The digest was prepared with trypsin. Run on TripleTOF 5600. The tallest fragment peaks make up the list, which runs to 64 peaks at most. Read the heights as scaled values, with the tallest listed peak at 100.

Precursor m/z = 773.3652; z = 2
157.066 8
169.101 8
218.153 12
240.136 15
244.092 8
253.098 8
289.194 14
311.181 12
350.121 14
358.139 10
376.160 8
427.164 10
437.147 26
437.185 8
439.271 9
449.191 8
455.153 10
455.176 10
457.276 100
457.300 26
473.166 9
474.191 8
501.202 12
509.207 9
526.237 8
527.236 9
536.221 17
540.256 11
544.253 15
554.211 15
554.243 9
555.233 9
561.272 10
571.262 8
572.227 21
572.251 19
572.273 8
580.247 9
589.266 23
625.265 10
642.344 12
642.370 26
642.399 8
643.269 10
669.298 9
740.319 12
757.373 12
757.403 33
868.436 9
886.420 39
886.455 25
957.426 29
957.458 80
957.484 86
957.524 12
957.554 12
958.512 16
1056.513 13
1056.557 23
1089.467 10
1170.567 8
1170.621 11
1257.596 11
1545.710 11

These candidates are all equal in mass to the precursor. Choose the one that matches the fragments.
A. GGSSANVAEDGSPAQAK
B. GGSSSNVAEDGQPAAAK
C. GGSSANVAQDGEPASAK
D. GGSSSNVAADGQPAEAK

The answer is B.

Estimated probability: 99%
Fragment assignments: 457.276 y5, 957.458 y10, 886.420 y9, 642.370 y7, 589.266 b7, 572.227 b7-NH3, 240.136 internal-PAA, 289.194 y3, 1056.513 y11, 218.153 y2, 757.373 y8, 1257.596 y13, 1545.710 p, 1089.467 b12, 643.269 b8-NH3, 358.139 b5-H2O, 868.436 y9-H2O, 473.166 b6-NH3, 1170.567 y12, 571.262 b7-H2O, 376.160 b5